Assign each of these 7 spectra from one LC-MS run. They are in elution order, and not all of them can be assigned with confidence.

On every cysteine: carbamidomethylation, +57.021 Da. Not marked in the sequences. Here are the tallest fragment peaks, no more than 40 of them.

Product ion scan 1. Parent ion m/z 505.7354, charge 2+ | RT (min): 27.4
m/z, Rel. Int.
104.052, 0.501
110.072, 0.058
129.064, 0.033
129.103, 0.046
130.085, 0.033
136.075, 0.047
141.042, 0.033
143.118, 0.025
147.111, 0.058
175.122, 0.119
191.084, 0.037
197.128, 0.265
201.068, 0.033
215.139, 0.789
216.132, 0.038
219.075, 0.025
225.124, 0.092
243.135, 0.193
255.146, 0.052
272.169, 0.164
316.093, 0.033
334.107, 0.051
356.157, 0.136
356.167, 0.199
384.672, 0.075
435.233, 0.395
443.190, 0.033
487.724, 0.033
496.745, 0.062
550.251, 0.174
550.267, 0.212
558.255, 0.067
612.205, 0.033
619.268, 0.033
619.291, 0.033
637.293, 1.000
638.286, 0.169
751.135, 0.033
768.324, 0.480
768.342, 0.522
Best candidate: ELMSDYPR
Confidence in the match: 99%
Mods: none
Precursor mass error: +2.3 ppm
Matched intensity: 74%
Order not fixed by the main ion series: E1-L2
Peak assignments: y1 at 175.122, y2 at 272.169, y3 at 435.233, y4 at 550.267, y5 at 637.293, y6 at 768.342, y6++ at 384.672, b2 at 243.135, y2-NH3 at 255.146, y5-H2O at 619.291, b2-H2O at 225.124, b3-H2O at 356.167, b4-H2O at 443.190, a2 at 215.139, prec-H2O++ at 496.745, internal-MSD-H2O at 316.093, internal-MSD at 334.107, immonium M at 104.052, immonium Y at 136.075, y5 isotope at 638.286

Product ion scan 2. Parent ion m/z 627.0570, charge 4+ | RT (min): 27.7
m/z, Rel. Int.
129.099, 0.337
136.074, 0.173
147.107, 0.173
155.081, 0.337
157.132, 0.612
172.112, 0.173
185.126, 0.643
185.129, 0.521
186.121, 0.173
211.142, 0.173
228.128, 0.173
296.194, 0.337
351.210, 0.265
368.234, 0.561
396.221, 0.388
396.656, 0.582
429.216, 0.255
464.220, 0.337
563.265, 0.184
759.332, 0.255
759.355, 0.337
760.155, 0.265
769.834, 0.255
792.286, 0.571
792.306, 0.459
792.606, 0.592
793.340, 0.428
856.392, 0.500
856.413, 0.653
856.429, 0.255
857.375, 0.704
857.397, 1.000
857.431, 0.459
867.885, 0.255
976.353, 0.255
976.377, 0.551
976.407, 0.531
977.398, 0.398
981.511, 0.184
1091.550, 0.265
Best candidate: LAINACKPVVYGKDPSPACCER
Confidence in the match: 60%
Other possibilities: another sequence or form - 40%
Peak assignments: y6 at 792.306, y6++ at 396.656, y8 at 976.407, y13++ at 769.834, y15++ at 867.885, b2 at 185.129, b16++ at 857.431, a2 at 157.132, internal-PVV at 296.194, immonium Y at 136.074, y8 isotope at 977.398

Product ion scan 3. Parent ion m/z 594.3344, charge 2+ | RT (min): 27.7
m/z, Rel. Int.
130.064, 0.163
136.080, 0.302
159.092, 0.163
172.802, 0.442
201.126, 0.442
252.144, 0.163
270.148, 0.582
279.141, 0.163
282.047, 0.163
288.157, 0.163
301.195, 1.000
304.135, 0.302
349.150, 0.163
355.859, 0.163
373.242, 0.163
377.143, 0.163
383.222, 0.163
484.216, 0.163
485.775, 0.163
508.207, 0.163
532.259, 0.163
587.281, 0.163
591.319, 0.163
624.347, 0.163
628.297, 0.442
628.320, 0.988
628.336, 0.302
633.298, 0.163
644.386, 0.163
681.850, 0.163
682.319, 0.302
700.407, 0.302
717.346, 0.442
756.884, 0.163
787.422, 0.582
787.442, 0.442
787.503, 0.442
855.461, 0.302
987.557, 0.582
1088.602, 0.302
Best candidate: VTSLSLTGQPGK
Confidence in the match: 99%
Mods: none
Precursor mass error: -1.3 ppm
Matched intensity: 34%
Order not fixed by the main ion series: L6-Q9, P10-K12
Peak assignments: y3 at 301.195, y7 at 700.407, y8 at 787.422, y10 at 987.557, y11 at 1088.602, b2 at 201.126, b3 at 288.157, y10-NH3++ at 485.775, b3-H2O at 270.148

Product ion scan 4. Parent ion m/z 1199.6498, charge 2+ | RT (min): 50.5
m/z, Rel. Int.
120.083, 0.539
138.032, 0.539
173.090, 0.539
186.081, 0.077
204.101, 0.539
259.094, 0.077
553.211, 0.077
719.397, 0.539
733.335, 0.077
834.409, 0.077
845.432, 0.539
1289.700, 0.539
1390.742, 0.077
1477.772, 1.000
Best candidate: KLSTSASVFSTAGTIIDSGTVISR
Confidence in the match: 60%
Other possibilities: another sequence or form - 40%
Peak assignments: y7 at 719.397, y13 at 1289.700, y14 at 1390.742, y15 at 1477.772, internal-TA at 173.090

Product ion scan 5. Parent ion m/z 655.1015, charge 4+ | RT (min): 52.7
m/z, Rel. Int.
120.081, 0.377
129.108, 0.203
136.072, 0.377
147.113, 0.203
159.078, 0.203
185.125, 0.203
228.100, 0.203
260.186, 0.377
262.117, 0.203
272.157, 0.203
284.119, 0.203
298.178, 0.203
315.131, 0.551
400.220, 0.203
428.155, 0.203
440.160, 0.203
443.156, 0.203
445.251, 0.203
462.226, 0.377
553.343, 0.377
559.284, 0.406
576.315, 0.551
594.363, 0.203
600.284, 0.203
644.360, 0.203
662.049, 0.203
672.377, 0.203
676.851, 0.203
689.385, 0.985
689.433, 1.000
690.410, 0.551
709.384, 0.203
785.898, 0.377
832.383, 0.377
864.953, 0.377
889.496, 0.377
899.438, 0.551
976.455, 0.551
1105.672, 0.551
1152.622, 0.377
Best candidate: KVSFNIISGTSMSCPHVSGLAALLK
Confidence in the match: 90%
Mods: only the fixed ones
Precursor mass error: +0.0 ppm
Matched intensity: 48%
Order not fixed by the main ion series: K1-N5, I7-S8, G9-T10, S11-S13, P15-L24
Peak assignments: y1 at 147.113, y11 at 1105.672, y11++ at 553.343, y15++ at 785.898, y17++ at 864.953, b5 at 576.315, b6 at 689.385, b8 at 889.496, b8++ at 445.251, b13++ at 676.851, y18-H2O++ at 899.438, b3-NH3 at 298.178, b5-NH3 at 559.284, b6-NH3 at 672.377, internal-GT at 159.078, internal-LA at 185.125, internal-FN at 262.117, immonium F at 120.081

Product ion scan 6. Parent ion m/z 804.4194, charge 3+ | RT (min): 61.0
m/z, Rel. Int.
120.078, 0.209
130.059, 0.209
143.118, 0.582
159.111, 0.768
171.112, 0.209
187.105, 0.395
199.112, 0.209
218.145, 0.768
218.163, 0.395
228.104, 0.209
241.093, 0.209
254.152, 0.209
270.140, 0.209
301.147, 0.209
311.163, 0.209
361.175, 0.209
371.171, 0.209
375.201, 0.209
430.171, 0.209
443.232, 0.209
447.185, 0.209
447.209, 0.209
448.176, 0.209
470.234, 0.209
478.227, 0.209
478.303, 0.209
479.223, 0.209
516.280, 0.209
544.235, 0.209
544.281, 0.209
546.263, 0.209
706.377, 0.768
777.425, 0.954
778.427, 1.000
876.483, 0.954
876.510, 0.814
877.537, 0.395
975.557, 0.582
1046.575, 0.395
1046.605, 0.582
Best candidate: SVGGGWTTFQSGTVAVVANNFIAK
Confidence in the match: 90%
Mods: none
Precursor mass error: +3.4 ppm
Matched intensity: 53%
Order not fixed by the main ion series: S1-V2, G5-W6, T7-V14, F21-I22, A23-K24
Peak assignments: y2 at 218.145, y4 at 478.303, y6 at 706.377, y7 at 777.425, y8 at 876.483, y9 at 975.557, y10 at 1046.605, b2 at 187.105, b4 at 301.147, b6 at 544.235, a2 at 159.111, internal-VA-CO at 143.118, internal-VA at 171.112, internal-NFI at 375.201, internal-TTFQ at 478.227, immonium F at 120.078

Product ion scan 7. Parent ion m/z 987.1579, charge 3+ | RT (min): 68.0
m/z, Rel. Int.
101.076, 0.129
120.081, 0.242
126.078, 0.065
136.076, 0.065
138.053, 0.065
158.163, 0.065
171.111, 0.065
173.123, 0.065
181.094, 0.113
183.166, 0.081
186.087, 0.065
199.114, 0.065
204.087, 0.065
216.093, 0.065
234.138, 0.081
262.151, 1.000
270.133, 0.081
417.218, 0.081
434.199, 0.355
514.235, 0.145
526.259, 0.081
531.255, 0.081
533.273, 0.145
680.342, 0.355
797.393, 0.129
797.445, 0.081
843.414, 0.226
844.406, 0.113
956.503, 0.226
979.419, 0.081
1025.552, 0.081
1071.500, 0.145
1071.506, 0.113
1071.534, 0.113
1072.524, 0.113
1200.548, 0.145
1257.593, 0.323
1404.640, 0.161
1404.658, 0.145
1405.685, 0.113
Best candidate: VTSLQNTAPLPTFANFGEDLYFVGDSR
Confidence in the match: 90%
Mods: none
Precursor mass error: +4.0 ppm
Matched intensity: 69%
Order not fixed by the main ion series: V1-L10, P11-N15, G24-D25, S26-R27
Peak assignments: y2 at 262.151, y4 at 434.199, y5 at 533.273, y6 at 680.342, y7 at 843.414, y8 at 956.503, y9 at 1071.506, y10 at 1200.548, y11 at 1257.593, y12 at 1404.640, b10 at 1025.552, b8-H2O at 797.393, a2 at 173.123, internal-AN at 186.087, internal-PTFA at 417.218, internal-PTFAN at 531.255, immonium F at 120.081, immonium Y at 136.076, y7 isotope at 844.406, y9 isotope at 1072.524

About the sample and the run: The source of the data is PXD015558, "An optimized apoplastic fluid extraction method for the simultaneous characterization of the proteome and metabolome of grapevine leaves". The sample is from Vitis vinifera. Sample conditions: material: leaf apoplastic fluid; extract: apoplastic proteins, methanol/ammonium acetate precipitated, in-gel trypsin digest. Digestion of the proteins employed trypsin. Analysis was carried out on TripleTOF 6600.